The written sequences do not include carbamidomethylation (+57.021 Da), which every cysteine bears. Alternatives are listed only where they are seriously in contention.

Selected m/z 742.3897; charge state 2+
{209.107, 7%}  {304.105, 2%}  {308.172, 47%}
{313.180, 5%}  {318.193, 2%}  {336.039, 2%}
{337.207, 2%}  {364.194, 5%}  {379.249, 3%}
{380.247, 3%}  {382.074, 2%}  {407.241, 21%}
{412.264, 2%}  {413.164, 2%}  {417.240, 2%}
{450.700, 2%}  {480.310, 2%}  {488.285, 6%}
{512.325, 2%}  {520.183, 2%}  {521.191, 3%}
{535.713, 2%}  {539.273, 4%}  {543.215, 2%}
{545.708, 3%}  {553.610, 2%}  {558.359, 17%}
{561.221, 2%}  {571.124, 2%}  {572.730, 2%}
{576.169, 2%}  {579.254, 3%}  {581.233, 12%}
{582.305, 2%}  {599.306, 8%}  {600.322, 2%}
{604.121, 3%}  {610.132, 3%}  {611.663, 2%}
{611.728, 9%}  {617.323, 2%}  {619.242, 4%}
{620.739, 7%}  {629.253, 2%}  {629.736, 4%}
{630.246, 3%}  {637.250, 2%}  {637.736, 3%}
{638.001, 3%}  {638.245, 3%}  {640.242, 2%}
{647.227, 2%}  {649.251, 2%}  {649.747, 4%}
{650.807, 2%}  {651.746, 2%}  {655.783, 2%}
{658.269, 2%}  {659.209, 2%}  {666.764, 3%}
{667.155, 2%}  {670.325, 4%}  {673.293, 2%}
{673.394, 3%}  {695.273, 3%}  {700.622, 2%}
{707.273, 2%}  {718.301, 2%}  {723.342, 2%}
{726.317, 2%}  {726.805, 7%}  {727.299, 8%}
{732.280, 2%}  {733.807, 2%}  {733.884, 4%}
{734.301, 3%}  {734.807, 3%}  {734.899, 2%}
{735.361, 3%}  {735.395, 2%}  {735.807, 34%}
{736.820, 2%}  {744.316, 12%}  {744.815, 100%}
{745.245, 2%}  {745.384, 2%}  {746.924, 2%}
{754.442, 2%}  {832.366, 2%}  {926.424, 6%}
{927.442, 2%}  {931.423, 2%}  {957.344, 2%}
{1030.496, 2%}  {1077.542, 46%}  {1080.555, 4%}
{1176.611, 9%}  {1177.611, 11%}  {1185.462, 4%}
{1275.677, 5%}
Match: AHVVPCFDPSKVK
Estimated confidence: 0.90
Monoisotopic mass: 1482.7653 Da; Error: -0.3 ppm; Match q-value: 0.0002; Measured neutral mass: 1482.765 Da; Stretches of unproven order: A1-H2, P5-F7, P9-K13
Peak labels: [(209.107, "b(2)"), (308.172, "b(3)"), (379.249, "a(4)"), (407.241, "b(4)"), (539.273, "y(9)++"), (558.359, "y(5)"), (673.394, "y(6)"), (733.884, "precursor-NH3++"), (926.424, "b(8)"), (1077.542, "y(9)"), (1176.611, "y(10)"), (1177.611, "y(10) iso1"), (1275.677, "y(11)")]

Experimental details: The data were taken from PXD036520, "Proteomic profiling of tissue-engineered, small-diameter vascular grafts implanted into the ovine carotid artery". organism=Ovis aries. Protease for the digest: trypsin. Recorded on timsTOF Pro.